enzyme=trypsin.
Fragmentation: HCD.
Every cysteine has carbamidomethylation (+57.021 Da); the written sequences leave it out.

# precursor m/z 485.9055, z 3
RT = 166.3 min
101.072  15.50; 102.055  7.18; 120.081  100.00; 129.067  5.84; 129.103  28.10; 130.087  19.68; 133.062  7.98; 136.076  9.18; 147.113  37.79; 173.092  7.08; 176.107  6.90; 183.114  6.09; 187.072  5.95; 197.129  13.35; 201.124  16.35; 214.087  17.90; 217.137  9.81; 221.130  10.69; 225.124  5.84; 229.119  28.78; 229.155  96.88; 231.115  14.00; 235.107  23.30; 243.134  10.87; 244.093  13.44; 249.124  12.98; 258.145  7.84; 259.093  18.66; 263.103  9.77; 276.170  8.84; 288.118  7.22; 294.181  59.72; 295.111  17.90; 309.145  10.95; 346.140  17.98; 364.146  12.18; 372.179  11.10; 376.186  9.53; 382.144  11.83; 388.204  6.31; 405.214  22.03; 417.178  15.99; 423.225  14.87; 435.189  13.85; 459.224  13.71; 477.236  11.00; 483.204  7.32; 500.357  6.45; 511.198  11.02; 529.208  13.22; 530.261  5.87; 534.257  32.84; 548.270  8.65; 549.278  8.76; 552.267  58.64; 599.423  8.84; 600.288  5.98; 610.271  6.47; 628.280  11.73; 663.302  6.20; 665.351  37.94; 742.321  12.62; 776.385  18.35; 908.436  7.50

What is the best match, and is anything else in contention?
1) IDFTADQIEEFK (0.99)

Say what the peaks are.
101.072 imm. Q
102.055 imm. E
120.081 imm. F
129.103 y(1)-H2O
130.087 y(1)-NH3
147.113 y(1)
173.092 int(TA)
187.072 int(AD)
201.124 a(2)
221.130 int(FT-CO)
225.124 int(IE-H2O)
229.119 b(2)
231.115 int(FT-H2O)
235.107 int(DF-CO)
243.134 int(IE)
244.093 int(DQ)
249.124 int(FT)
259.093 int(EE)
263.103 int(DF)
276.170 y(2)-H2O
288.118 int(TAD)
294.181 y(2)
372.179 int(IEE)
376.186 b(3)
388.204 y(6)-H2O(2+)
405.214 y(3)-H2O
423.225 y(3)
435.189 int(DFTA)
459.224 b(4)-H2O
477.236 b(4)
530.261 b(5)-H2O
534.257 y(4)-H2O
548.270 b(5)
552.267 y(4)
663.302 b(6)
665.351 y(5)
776.385 y(6)-NH3
908.436 y(7)

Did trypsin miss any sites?
Zero.

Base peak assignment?
m/z 120.081 corresponds to imm. F, i.e. the immonium ion of phenylalanine.